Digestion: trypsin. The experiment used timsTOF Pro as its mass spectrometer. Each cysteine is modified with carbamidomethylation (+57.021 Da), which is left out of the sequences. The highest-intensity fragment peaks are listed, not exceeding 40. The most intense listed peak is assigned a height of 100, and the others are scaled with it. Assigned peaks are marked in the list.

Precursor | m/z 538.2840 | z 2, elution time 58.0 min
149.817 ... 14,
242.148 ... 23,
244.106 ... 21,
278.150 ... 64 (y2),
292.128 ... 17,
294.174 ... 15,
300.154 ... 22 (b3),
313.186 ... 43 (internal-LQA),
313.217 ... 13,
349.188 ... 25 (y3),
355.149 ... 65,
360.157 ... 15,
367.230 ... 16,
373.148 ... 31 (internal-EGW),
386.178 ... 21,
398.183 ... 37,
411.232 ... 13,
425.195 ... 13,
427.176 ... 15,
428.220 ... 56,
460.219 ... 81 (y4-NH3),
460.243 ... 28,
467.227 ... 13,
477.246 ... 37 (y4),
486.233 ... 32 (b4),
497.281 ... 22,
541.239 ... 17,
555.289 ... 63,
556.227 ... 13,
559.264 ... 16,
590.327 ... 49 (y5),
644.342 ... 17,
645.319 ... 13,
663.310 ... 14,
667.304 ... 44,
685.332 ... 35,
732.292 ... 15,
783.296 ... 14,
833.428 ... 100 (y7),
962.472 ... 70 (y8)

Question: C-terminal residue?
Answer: Lysine [K].

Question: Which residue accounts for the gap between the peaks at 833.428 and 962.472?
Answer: Observed 129.044, residue mass 129.043, matched to glutamate (E).

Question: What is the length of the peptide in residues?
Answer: The peptide is 9 residues long.

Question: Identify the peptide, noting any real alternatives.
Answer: LEGWLQAMK
Probability correct: 99%
Also possible: n/a